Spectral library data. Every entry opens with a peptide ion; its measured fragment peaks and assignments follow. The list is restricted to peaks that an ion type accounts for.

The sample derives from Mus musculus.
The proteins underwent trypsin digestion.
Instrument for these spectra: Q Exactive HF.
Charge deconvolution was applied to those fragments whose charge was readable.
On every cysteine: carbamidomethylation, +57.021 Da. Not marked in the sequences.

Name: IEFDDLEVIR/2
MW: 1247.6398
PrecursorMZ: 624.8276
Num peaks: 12
102.055 105 imm. E
120.080 444 imm. F
175.118 388 y1
215.138 536 a2
243.133 329 b2
288.202 999 y2
387.269 88 y3
516.311 104 y4
629.389 495 y5
744.424 168 y6
859.445 89 y7
1006.505 269 y8
Confidence: 99%

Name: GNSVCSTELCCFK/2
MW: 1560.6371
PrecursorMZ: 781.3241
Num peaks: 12
120.080 225 imm. F
133.043 290 imm. C(cam)
147.113 145 y1
172.071 513 b2
241.093 999 b3-H2O
259.103 676 b3
454.211 286 y3
614.242 566 y4
727.328 360 y5
957.426 267 y7
1044.446 219 y8
1204.480 397 y9
Confidence: 99%

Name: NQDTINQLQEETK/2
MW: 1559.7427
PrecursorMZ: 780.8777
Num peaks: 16
129.102 412 y1-H2O
147.112 590 y1
226.081 738 b2-NH3
230.149 190 y2-H2O
243.108 999 b2
248.162 309 y2
341.108 212 b3-NH3
358.133 181 b3
441.175 280 b4-H2O
459.181 207 b4
488.241 173 y4-H2O
506.246 281 y4
617.268 215 y5-NH3
634.307 239 y5
747.391 336 y6
989.488 581 y8
Confidence: 99%

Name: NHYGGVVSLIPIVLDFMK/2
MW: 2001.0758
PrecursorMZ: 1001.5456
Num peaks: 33
147.112 70 y1
183.148 97 IP-CO internal
201.123 56 SL internal
211.143 166 IP internal
224.113 78 a2
235.081 572 b2-NH3
252.108 999 b2
263.102 47 DF internal
278.152 103 y2
301.130 55 HY internal
310.212 147 PIV internal
398.148 110 b3-NH3
415.171 413 b3
425.224 221 y3
512.188 129 b5-NH3
529.217 77 b5
538.320 312 y9^2
540.248 137 y4
600.289 66 a6
611.255 71 b6-NH3
628.279 170 b6
653.332 164 y5
685.394 75 PIVLDF internal
727.351 185 b7
752.398 102 y6
796.369 67 b8-H2O
909.443 187 b9-H2O
927.471 75 b9
962.532 772 y8
1040.542 330 b10
1075.622 75 y9
1275.719 66 y11
1374.783 69 y12
Confidence: 99%